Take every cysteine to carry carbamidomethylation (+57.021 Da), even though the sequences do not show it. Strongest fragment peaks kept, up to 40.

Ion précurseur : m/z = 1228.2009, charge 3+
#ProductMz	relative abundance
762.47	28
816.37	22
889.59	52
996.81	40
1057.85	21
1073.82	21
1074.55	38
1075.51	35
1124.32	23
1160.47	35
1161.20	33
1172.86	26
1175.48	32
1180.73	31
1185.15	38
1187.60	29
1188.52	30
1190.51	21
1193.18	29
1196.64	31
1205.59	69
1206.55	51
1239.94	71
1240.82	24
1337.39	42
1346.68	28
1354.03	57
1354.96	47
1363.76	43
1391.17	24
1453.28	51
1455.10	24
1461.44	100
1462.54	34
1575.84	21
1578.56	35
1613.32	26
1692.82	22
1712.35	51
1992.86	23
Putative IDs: {"EAEETAMSQDISASQIDVEMNSQNPDESQKEEL": "90%"}
PTMs: none; Calculated monoisotopic mass: 3681.5782 Da; Precursor mass error: +0.7 ppm; Bond coverage: 8 of 32; Measured neutral mass: 3681.581 Da
Identified fragments: 762.47 -> b7, 889.59 -> y15^2+, 996.81 -> y17^2+, 1074.55 -> y9, 1160.47 -> y20^2+, 1188.52 -> y10, 1205.59 -> b11, 1206.55 -> b11 iso1, 1239.94 -> y22^2+, 1346.68 -> b13-17, 1354.03 -> y24^2+ or b25^2+, 1363.76 -> b13, 1461.44 -> y26^2+, 1578.56 -> b15

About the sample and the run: Sample source (organism): Magallana gigas. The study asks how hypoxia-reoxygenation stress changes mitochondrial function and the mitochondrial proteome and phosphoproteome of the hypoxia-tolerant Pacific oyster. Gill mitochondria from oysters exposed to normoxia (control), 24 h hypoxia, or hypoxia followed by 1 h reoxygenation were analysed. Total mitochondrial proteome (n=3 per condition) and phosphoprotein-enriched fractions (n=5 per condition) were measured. Proteins were cut into peptides with trypsin. Fragment m/z values are accurate only to about 0.5.